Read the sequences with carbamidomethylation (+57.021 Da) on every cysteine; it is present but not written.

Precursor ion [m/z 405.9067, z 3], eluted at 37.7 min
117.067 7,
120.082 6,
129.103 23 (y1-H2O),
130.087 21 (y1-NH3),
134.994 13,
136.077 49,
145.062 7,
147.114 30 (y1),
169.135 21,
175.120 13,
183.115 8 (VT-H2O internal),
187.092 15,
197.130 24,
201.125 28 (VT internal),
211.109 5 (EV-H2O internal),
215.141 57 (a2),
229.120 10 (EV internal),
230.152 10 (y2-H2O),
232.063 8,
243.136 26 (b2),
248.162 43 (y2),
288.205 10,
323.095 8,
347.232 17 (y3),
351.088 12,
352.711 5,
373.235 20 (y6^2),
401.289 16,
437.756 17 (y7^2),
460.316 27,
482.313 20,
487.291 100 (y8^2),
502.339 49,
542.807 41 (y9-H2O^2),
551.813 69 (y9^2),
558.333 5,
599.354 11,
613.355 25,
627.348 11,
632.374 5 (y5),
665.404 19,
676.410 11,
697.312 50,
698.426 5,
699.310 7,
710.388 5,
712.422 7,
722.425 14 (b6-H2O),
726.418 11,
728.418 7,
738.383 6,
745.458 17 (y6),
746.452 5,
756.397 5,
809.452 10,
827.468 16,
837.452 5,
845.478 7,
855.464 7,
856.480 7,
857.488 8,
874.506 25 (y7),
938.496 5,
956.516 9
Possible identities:
1. LEVELREVTK | near certain
Mods: none
Mass error: +9.2 ppm
Intensity explained: 51%
Bonds covered: 8 of 9
Protein's organism: Homo sapiens
Observed mass: 1214.698 Da

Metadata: The sample was taken from Homo sapiens. Digest: trypsin. Fragmentation: HCD.